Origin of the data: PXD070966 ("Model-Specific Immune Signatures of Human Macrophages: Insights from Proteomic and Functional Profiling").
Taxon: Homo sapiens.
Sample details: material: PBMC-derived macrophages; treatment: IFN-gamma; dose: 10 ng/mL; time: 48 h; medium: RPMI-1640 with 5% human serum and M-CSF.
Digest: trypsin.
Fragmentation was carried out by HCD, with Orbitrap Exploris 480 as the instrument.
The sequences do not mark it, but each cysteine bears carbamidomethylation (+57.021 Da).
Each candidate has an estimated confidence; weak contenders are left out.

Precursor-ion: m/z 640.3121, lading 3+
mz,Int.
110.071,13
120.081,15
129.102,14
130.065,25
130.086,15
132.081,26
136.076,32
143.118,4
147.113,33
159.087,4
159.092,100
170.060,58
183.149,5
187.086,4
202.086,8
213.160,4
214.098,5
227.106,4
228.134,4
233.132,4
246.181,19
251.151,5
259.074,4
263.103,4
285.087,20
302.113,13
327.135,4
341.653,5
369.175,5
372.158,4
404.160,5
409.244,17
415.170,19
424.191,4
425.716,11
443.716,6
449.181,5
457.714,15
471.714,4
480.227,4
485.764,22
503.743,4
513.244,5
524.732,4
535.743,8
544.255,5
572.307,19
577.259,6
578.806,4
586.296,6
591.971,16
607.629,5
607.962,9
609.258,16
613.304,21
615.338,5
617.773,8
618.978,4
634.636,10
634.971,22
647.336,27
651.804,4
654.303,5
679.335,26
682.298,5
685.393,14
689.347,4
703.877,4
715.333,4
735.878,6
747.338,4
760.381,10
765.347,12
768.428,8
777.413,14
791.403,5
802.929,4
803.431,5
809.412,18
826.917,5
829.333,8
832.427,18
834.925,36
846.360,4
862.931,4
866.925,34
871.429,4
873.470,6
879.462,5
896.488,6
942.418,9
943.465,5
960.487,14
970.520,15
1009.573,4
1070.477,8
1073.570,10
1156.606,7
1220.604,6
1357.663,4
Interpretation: WDFIHM[Oxidation]IQM[Oxidation]LYYVK
ID confidence: almost certain
Chemical formula: C92H131N19O22S2; Calculated mass: 1917.9157 Da; From protein: Histamine N-methyltransferase (HNMT, P50135); Taxon: Homo sapiens; Measured neutral mass: 1917.914 Da; Order not fixed by the main ion series: none
Explained peaks:
- 110.071: imm. H
- 120.081: imm. F
- 129.102: y1-H2O
- 130.086: y1-NH3
- 136.076: imm. Y
- 147.113: y1
- 159.092: imm. W
- 246.181: y2
- 251.151: internal IH
- 263.103: internal DF
- 302.113: b2
- 327.135: internal YY
- 409.244: y3
- 424.191: internal M[Oxidation]LY
- 449.181: b3
- 480.227: b7++
- 513.244: internal DFIH
- 535.743: b8-NH3++
- 544.255: b8++
- 572.307: y4
- 609.258: b9-NH3++
- 617.773: b9++
- 618.978: precursor-CH4SO+++
- 634.636: precursor-NH3+++
- 634.971: precursor-NH3+++ isotope
- 647.336: y10-CH4SO++
- 679.335: y10++
- 685.393: y5
- 703.877: y11-CH4SO++
- 735.878: y11++
- 747.338: b11-NH3++
- 768.428: y6-CH4SO
- 777.413: y12-CH4SO++
- 809.412: y12++
- 832.427: y6
- 834.925: y13-CH4SO++
- 846.360: b6
- 866.925: y13++
- 896.488: y7-CH4SO
- 943.465: y7-NH3
- 960.487: y7
- 1009.573: y8-CH4SO
- 1070.477: b8-NH3
- 1073.570: y8
- 1156.606: y9-CH4SO
- 1220.604: y9
- 1357.663: y10